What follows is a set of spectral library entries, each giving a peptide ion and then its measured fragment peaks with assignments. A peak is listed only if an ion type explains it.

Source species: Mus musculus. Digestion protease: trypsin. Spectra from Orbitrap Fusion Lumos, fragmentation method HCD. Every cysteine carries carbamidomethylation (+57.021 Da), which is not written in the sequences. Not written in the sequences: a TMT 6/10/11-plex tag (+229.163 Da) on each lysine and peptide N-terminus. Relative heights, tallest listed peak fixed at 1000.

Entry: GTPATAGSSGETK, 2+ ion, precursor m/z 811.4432
230.170:556[cleaved tag] 287.191:197[b1] 360.244:476[a2] 376.275:346[y1] 388.239:607[b2] 477.322:242[y2] 528.332:116[a4] 556.327:162[b4]
663.384:118[y4] 750.418:215[y5] 785.437:121[b7] 802.438:313[precursor-H2O^2] 837.452:128[y6] 894.471:496[y7] 965.508:339[y8] 1066.555:401[y9]
1137.588:145[y10] 1145.558:206[b11] 1216.643:140[y11-H2O] 1234.646:1000[y11]
Probability correct: 99%

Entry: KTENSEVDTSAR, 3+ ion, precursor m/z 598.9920
158.092:89[y1-NH3] 175.119:412[y1] 230.170:223[cleaved tag] 294.217:96[b1^2] 409.263:149[b3^2] 434.235:935[y4] 466.284:224[b4^2] 509.801:112[b5^2]
549.262:101[y5] 574.322:685[b6^2] 592.987:239[precursor-H2O^3] 623.855:238[b7^2] 648.331:185[y6] 672.857:99[b8-NH3^2] 681.369:1000[b8^2] 722.889:170[b9-H2O^2]
731.893:176[b9^2] 766.404:157[b10-H2O^2] 777.372:90[y7] 864.404:153[y8] 978.447:163[y9] 1208.537:285[y11]
Probability correct: 99%

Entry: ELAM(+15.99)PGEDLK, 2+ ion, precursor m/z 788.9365
230.170:212[cleaved tag] 331.218:107[a1] 359.213:260[b1] 376.276:141[y1] 399.151:30[internal PGED] 444.302:94[a2] 472.297:218[b2] 489.360:319[y2]
515.339:57[a3] 543.334:364[b3] 604.387:85[y3] 626.371:213[b4-CH4SO] 690.369:73[b4] 733.430:26[y4] 756.937:1000[precursor-CH4SO^2] 780.445:23[b6-CH4SO]
887.503:510[y6] 909.487:39[b7-CH4SO] 970.539:180[y7-CH4SO] 1024.514:187[b8-CH4SO] 1041.576:129[y8-CH4SO] 1088.511:26[b8] 1137.599:34[b9-CH4SO] 1154.660:97[y9-CH4SO]
Probability correct: 99%

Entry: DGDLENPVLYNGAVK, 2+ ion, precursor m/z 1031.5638
230.170:487[cleaved tag] 345.197:204[b1] 376.276:493[y1] 402.219:56[b2] 475.344:219[y2] 517.246:1000[b3] 546.382:100[y3] 602.335:60[a4]
603.403:239[y4] 630.330:241[b4] 700.420:50[y5-NH3] 717.446:219[y5] 731.377:151[a5] 759.372:481[b5] 845.420:127[a6] 856.392:83[b6-NH3]
873.414:784[b6] 880.508:282[y6] 970.467:173[b7] 971.470:192[b7 isotope] 993.592:233[y7] 1023.060:60[precursor-NH3^2] 1041.541:120[a8] 1052.517:57[b8-NH3]
1069.536:258[b8] 1070.539:260[b8 isotope] 1172.692:52[y9-NH3] 1182.620:138[b9] 1183.623:199[b9 isotope] 1189.713:206[y9]
Probability correct: 99%

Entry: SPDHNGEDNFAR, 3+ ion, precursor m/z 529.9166
120.081:110[imm F] 158.092:79[y1-NH3] 175.119:315[y1] 230.170:212[cleaved tag] 246.156:112[y2] 252.109:88[internal HN] 317.202:429[b1] 324.669:118[b4-H2O^2]
333.674:650[b4^2] 381.690:81[b5-H2O^2] 390.696:228[b5^2] 393.224:81[y3] 419.206:194[b6^2] 475.215:89[b7-NH3^2] 490.241:115[y4-NH3] 507.268:624[y4]
521.721:86[y9-NH3^2] 524.242:232[precursor-NH3^3] 532.728:164[b8-NH3^2] 589.750:123[b9-NH3^2] 622.295:439[y5] 638.345:86[a4] 666.341:186[b4] 751.337:258[y6]
808.358:1000[y7] 905.375:511[y8-NH3] 922.401:788[y8]
Probability correct: 99%

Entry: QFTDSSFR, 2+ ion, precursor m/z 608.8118
120.081:374[imm F] 158.092:143[y1-NH3] 175.119:393[y1] 230.170:602[cleaved tag] 305.161:177[y2-NH3] 330.234:208[a1] 358.229:356[b1] 496.252:1000[y4]
505.297:216[b2] 599.807:97[precursor-H2O^2] 606.345:129[b3] 712.326:126[y6] 721.372:846[b4] 790.394:108[b5-H2O] 808.404:283[b5] 859.394:333[y7]
867.440:168[a6] 877.425:225[b6-H2O] 895.435:287[b6]
Probability correct: 99%